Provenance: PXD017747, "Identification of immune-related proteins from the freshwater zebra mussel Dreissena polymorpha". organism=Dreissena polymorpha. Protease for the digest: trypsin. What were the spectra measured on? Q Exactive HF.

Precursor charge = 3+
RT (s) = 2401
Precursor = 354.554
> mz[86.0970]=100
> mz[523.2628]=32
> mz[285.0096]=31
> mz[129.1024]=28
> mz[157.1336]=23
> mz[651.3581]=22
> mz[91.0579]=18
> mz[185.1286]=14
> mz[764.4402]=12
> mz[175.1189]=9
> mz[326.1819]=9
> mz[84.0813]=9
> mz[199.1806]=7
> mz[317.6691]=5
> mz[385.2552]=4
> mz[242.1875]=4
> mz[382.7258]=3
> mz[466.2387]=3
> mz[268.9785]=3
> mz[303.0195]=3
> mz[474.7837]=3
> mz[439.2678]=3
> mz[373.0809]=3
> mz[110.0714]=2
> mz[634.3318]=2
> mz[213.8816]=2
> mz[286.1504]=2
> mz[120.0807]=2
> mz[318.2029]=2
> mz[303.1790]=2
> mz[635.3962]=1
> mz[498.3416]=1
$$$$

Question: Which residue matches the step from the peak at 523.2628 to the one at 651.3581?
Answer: The match is lysine (K): gap 128.0953, residue mass 128.0950.

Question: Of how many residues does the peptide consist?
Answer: 9 residues in total.

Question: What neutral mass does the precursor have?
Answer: 1060.640 Da. Working: subtract the proton mass 1.00728 from the m/z, then multiply by 3.

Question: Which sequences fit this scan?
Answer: IALLKGYQR (99%)

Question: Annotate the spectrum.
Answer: 86.0970 -> Imm-L/I | 523.2628 -> y4 | 157.1336 -> a2 | 651.3581 -> y5 | 185.1286 -> b2 | 764.4402 -> y6 | 175.1189 -> y1 | 326.1819 -> y5^2 | 84.0813 -> Imm-K-17 | 317.6691 -> y5-17^2 | 242.1875 -> int LK | 382.7258 -> y6^2 | 466.2387 -> y3 | 474.7837 -> y8^2 | 439.2678 -> y7^2 | 634.3318 -> y5-17 | 286.1504 -> y2-17 | 303.1790 -> y2

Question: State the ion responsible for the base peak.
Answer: m/z 86.0970 is identified as Imm-L/I, representing the immonium ion of leucine or isoleucine.

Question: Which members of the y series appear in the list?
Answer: y1, y2, y3, y4, y5, y6, y7 and y8.

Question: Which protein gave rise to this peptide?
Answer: Uncharacterized protein (DPMN_108715, A0A9D4K9F4), residues 1028 to 1036.